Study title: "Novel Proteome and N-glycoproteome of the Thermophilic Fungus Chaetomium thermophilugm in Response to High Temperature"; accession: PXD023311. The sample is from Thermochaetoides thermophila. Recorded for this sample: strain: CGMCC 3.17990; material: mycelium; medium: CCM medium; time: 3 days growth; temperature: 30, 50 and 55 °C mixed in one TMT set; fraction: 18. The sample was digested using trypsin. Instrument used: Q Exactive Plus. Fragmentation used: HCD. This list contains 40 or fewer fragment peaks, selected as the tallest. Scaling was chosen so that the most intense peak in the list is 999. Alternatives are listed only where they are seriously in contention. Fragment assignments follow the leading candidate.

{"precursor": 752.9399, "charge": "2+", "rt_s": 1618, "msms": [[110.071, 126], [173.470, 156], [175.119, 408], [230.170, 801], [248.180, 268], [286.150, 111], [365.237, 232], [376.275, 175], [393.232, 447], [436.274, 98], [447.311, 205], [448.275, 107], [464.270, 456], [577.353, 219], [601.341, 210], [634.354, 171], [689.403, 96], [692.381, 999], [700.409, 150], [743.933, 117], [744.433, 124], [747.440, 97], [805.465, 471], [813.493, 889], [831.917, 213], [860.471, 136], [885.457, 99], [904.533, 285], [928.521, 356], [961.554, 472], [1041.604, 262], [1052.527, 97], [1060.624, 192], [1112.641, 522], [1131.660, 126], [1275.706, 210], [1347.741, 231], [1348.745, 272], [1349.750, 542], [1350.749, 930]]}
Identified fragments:
- y(1), 175.119
- y(6), 601.341
- y(7), 700.409
- y(8), 813.493
- y(9), 928.521
- y(10), 1041.604
- y(11), 1112.641
- b(1), 393.232
- b(2), 464.270
- b(3), 577.353
- b(4), 692.381
- b(5), 805.465
- b(6), 904.533
- b(7), 961.554
- b(8), 1060.624
- b(9), 1131.660
- y(2)-NH3, 286.150
- a(1), 365.237
- a(2), 436.274
- p-H2O²⁺, 743.933
- cleaved tag, 230.170
- p-H2O²⁺ isotope, 744.433
Matches:
1. (+229.16)-YAIDLVGVAAQR - 99%
Modifications: a TMT 6/10/11-plex tag on the N-terminus
Calculated monoisotopic mass: 1503.8612 Da
Error: +2.7 ppm
Backbone bonds with an ion: 10 of 11
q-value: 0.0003
From protein: Uncharacterized protein (CTHT_0020030, G0S382)
Position in protein: 210-221
Measured neutral mass: 1503.865 Da